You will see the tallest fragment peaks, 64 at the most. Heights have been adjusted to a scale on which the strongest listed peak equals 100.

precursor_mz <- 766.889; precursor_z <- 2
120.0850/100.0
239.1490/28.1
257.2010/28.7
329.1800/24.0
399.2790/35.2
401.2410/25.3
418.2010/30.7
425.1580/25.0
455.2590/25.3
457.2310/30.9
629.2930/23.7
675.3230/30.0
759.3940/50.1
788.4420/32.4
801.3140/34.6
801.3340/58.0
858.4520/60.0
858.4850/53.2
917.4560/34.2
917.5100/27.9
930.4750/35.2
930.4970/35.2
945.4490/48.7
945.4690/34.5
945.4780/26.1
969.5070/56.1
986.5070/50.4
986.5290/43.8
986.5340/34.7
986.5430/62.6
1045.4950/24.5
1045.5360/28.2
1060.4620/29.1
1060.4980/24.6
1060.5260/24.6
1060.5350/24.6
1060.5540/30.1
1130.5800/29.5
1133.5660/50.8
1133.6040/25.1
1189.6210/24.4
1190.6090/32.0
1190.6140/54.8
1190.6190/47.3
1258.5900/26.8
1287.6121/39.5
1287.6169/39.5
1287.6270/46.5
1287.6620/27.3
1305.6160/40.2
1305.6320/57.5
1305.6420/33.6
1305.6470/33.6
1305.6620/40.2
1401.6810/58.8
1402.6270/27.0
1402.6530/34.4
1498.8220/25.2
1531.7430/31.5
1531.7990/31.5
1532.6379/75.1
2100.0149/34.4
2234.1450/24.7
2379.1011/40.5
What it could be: {"AGVDGFQVRDIENL": 0.99}
Calculated mass: 1531.7631 Da
Share of listed intensity explained: 23%
Source protein: Amino acid transporter heavy chain SLC3A2 (SLC3A2, P08195)
Organism: Homo sapiens
Measured neutral mass: 1531.763 Da
Annotation: 457.2310 = b9-NH3++ | 675.3230 = b7 | 759.3940 = y6 | 858.4520 = y7 | 930.4750 = b9 | 969.5070 = y8-NH3 | 986.5290 = y8 | 1045.4950 = b10 | 1133.6040 = y9 | 1190.6140 = y10 | 1287.6270 = b12 | 1305.6420 = y11 | 1401.6810 = b13

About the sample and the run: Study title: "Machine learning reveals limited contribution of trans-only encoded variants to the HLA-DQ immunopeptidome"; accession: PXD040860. Sample organism: Homo sapiens. The sample: run type: fraction series; strain: IHW09072; material: HLA-homozygous B lymphoblastoid cells; medium: RPMI with 15% fetal bovine serum and sodium pyruvate; extract: HLA-DQ-bound peptides (SPVL3 antibody affinity eluate); fraction: RP-HPLC fraction 23. No digest: the peptides were measured without adding a protease. Spectra from TripleTOF 5600.